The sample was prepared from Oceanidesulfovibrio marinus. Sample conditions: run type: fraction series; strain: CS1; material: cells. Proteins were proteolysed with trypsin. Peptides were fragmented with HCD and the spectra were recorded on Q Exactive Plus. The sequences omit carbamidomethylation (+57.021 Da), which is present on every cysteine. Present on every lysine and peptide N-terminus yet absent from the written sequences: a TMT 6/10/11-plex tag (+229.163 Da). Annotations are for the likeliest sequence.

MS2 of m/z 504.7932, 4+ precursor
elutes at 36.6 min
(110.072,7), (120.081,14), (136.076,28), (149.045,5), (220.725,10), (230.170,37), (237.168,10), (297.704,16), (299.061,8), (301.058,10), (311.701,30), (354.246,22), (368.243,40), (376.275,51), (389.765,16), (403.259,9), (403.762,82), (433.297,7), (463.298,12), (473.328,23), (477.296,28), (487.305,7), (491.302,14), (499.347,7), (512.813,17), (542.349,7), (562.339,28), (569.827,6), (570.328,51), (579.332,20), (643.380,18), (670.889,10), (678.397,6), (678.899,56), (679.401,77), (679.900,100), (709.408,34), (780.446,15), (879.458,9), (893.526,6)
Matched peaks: y1 +K (376.275) | y2 +G (433.297) | b3 +QLA (542.349) | cleaved tag (230.170)
Call: QLAAQVEQVAQTSGK
Confidence: 60%